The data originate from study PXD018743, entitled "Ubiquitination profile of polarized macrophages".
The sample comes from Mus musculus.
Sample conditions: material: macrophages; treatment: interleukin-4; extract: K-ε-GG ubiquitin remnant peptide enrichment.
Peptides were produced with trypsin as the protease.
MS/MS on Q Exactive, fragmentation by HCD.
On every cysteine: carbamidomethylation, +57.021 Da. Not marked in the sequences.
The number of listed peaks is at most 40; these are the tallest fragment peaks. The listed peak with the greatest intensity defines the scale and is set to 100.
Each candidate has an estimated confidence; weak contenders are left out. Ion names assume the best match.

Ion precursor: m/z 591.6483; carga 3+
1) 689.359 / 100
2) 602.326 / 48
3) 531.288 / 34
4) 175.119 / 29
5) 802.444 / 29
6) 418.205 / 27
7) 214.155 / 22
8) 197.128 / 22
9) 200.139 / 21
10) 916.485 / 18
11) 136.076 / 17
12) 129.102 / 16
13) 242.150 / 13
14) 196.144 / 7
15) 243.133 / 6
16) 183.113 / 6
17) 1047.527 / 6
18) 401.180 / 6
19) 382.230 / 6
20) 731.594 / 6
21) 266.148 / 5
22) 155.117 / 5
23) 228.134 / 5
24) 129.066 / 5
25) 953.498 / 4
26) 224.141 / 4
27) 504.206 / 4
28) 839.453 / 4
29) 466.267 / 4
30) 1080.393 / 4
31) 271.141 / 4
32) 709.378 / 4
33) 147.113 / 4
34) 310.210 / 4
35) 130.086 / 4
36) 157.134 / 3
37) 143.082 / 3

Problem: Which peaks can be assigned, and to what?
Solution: y_1 +R at 175.12; y_3 +QD at 418.21; y_4 +I at 531.29; y_4^2+ at 266.15; y_5 +A at 602.33; y_6 +S at 689.36; y_7 +L at 802.44; y_8 +N at 916.49; y_9 +M at 1047.53; b_2 +QL at 242.15; y_3-17 at 401.18; b_2-18 at 224.14; b_4-18 at 466.27; a_2 at 214.16; NL-28 internal at 200.14; NL internal at 228.13; IE internal at 243.13

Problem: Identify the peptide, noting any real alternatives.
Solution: QLIEK[GG]MNLSAIQDR
Probability: 0.99

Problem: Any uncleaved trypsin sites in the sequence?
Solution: No missed sites.